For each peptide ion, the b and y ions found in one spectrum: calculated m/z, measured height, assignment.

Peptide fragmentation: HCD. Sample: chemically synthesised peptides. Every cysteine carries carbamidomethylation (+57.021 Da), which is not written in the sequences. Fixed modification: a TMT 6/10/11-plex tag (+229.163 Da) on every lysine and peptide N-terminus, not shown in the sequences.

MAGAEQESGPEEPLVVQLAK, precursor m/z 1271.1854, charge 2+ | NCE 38
361.2107;779 <b1>
376.2757;999 <y1>
432.2478;470 <b2>
447.3128;819 <y2>
489.2693;430 <b3>
560.3064;480 <b4>
560.3969;509 <y3>
688.4555;549 <y4>
689.3490;569 <b5>
787.5239;500 <y5>
817.4075;400 <b6>
886.5923;170 <y6>
946.4501;440 <b7>
999.6764;20 <y7>
1033.4822;280 <b8>
1090.5037;280 <b9>
1096.7291;310 <y8>
1187.5564;10 <b10>
1225.7717;40 <y9>
1316.5990;100 <b11>
1445.6416;150 <b12>
1451.8671;40 <y11>
1508.8885;40 <y12>
1542.6943;10 <b13>
1595.9205;30 <y13>
1655.7784;20 <b14>
1754.8468;20 <b15>

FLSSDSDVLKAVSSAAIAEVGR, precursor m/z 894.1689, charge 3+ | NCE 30
175.1190;200 <y1>
232.1404;60 <y2>
331.2088;310 <y3>
377.2386;250 <b1>
490.3227;230 <b2>
531.2885;140 <y5>
577.3547;100 <b3>
644.3726;60 <y6>
664.3867;40 <b4>
715.4097;130 <y7>
744.4408;240 <y13++>
775.9451;729 <b10++>
779.4137;400 <b5>
786.4468;120 <y8>
800.9828;190 <y14++>
811.4637;519 <b11++>
850.5170;999 <y15++>
860.9979;649 <b12++>
873.4789;340 <y9>
904.5139;270 <b13++>
948.0300;150 <b14++>
951.5465;679 <y17++>
960.5109;509 <y10>
981.4727;639 <b7>
983.5485;170 <b15++>
1019.0671;380 <b16++>
1052.5760;180 <y19++>
1059.5793;250 <y11>
1075.6091;330 <b17++>
1080.5410;110 <b8>
1096.0920;340 <y20++>
1111.1277;120 <b18++>
1130.6165;370 <y12>
1152.6340;440 <y21++>
1175.6489;529 <b19++>
1193.6251;150 <b9>
1225.1831;110 <b20++>
1253.6938;200 <b21++>

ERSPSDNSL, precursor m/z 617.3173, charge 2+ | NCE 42
132.1019;100 <y1>
219.1339;130 <y2>
333.1768;10 <y3>
350.2030;10 <b4++>
359.2128;90 <b1>
393.7190;60 <b5++>
451.2325;999 <b6++>
508.2539;130 <b7++>
515.3139;60 <b2>
551.7700;90 <b8++>
632.2886;40 <y6>
719.3206;20 <y7>
786.4307;30 <b5>
875.4218;30 <y8>
901.4577;100 <b6>
1015.5006;50 <b7>

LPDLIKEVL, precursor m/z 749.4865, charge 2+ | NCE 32
231.1703;30 <y2>
343.2543;999 <b1>
555.3340;180 <b3>
569.8837;70 <b6++>
578.3630;30 <y8++>
634.4049;160 <b7++>
668.4180;20 <b4>
683.9391;160 <b8++>
717.4708;40 <y4>
781.5021;20 <b5>
830.5549;10 <y5>
943.6389;60 <y6>
1155.7186;80 <y8>

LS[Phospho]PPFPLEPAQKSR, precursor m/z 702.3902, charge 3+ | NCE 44
175.1190;539 <y1>
262.1510;80 <y2>
343.2543;879 <b1>
458.2823;999 <y6++>
510.2526;160 <b2>
522.8036;70 <y7++>
607.3054;50 <b3>
627.8720;599 <y9++>
701.4062;120 <y10++>
749.9326;140 <y11++>
798.4590;140 <y12++>
818.5046;60 <y5>
851.4266;160 <b5>
915.5573;859 <y6>
1044.6000;150 <y7>
1157.6840;130 <y8>
1254.7367;500 <y9>
1401.8052;80 <y10>
1498.8579;170 <y11>

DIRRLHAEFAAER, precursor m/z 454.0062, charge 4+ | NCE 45
175.1190;460 <y1>
304.1616;50 <y2>
307.6948;50 <b3++>
340.8803;20 <b6+++>
345.1971;999 <b1>
375.1987;150 <y3>
407.5735;50 <b8+++>
442.2874;20 <b5++>
446.2358;250 <y4>
456.5964;10 <b9+++>
458.2812;30 <b2>
490.2759;80 <y12+++>
510.8168;20 <b6++>
546.3354;20 <b7++>
593.3042;180 <y5>
610.8567;50 <b8++>
614.3823;20 <b3>
684.3909;10 <b9++>
722.3468;80 <y6>
793.3839;70 <y7>

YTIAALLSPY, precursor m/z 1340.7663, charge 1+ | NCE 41
279.1339;50 <y2>
393.2336;410 <b1>
494.2812;649 <b2>
607.3653;549 <b3>
678.4024;999 <b4>
749.4395;649 <b5>
862.5236;110 <b6>
975.6076;20 <b7>

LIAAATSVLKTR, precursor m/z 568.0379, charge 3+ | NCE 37
175.1190;460 <y1>
276.1666;100 <y2>
317.2159;60 <y3++>
343.2543;629 <b1>
373.7579;90 <y4++>
423.2921;90 <y5++>
456.3383;350 <b2>
466.8082;150 <y6++>
517.3320;120 <y7++>
527.3754;410 <b3>
552.8505;110 <y8++>
588.3691;270 <y9++>
598.4125;579 <b4>
623.8876;679 <y10++>
633.4245;120 <y3>
669.4497;470 <b5>
680.4297;999 <y11++>
713.9735;280 <b10++>
746.5086;250 <y4>
764.4974;350 <b11++>
770.4974;160 <b6>
845.5770;120 <y5>
857.5294;180 <b7>
932.6090;230 <y6>
956.5978;60 <b8>
1033.6567;240 <y7>
1069.6819;30 <b9>
1104.6938;210 <y8>
1175.7310;200 <y9>
1246.7681;220 <y10>
1359.8522;50 <y11>

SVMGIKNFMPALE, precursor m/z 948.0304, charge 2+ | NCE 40
148.0604;80 <y1>
261.1445;190 <y2>
317.2022;460 <b1>
332.1816;30 <y3>
416.2707;350 <b2>
429.2344;130 <y4>
537.8409;290 <b6++>
547.3112;280 <b3>
594.8624;999 <b7++>
604.3326;490 <b4>
668.3966;859 <b8++>
717.4167;270 <b5>
733.9168;440 <b9++>
782.4432;50 <b10++>
817.9618;70 <b11++>
874.5038;10 <b12++>
1074.6746;60 <b6>
1178.6440;100 <y8>
1188.7175;140 <b7>
1335.7859;50 <b8>
1466.8264;20 <b9>

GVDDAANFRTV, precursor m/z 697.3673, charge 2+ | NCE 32
219.1339;140 <y2>
287.1917;130 <b1>
375.2350;40 <y3>
386.2601;120 <b2>
501.2870;539 <b3>
522.3035;60 <y4>
588.3040;539 <b9++>
616.3140;999 <b4>
636.3464;40 <y5>
638.8278;150 <b10++>
687.3511;200 <b5>
707.3835;50 <y6>
758.3882;210 <b6>
778.4206;679 <y7>
872.4312;200 <b7>
893.4476;290 <y8>
1008.4745;70 <y9>
1019.4995;60 <b8>
1107.5430;20 <y10>

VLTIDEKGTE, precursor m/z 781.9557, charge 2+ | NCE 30
329.2386;999 <b1>
442.3227;529 <b2>
543.3704;330 <b3>
629.3946;390 <b7++>
656.4544;180 <b4>
657.9053;210 <b8++>
663.3875;270 <y4>
708.4291;470 <b9++>
771.4814;829 <b5>
792.4301;849 <y5>
900.5240;120 <b6>
907.4570;270 <y6>
1020.5411;160 <y7>
1121.5887;330 <y8>
1234.6729;400 <y9>